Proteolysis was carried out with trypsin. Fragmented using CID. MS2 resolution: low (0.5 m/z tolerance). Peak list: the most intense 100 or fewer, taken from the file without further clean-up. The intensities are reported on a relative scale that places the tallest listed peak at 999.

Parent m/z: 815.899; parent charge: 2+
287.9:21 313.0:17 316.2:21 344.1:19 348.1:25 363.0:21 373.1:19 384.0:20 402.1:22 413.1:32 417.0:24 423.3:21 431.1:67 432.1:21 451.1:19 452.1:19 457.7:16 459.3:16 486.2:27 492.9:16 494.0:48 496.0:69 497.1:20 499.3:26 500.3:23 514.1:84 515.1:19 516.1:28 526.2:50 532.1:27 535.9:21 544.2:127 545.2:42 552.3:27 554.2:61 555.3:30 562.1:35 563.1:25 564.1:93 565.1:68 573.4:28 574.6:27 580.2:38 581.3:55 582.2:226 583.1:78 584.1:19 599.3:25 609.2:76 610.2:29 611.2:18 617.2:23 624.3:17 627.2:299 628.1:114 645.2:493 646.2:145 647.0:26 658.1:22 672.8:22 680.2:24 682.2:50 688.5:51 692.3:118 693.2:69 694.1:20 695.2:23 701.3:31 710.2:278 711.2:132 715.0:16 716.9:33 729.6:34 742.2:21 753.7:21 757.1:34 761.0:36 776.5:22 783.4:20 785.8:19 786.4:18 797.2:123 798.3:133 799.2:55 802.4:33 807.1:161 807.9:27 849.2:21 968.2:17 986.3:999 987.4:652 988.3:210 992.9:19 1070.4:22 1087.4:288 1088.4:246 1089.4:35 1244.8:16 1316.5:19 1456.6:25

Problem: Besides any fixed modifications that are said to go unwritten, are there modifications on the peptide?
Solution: No modifications to list.

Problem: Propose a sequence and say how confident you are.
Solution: SDLDLTPSNDGEVIR
How sure: firm

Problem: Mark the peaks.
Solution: 413.1 is b4-H2O, 431.1 is b4, 432.1 is b4+i, 526.2 is b5-H2O, 544.2 is b5, 545.2 is b5+i, 617.2 is a6, 627.2 is b6-H2O, 628.1 is b6-H2O+i, 645.2 is b6, 646.2 is b6+i, 742.2 is b7, 802.4 is y7, 807.1 is parent-H2O^2, 986.3 is y9, 987.4 is y9+i, 1070.4 is y10-NH3, 1087.4 is y10, 1088.4 is y10+i, 1456.6 is b14

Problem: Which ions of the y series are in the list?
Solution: y7, y9 and y10.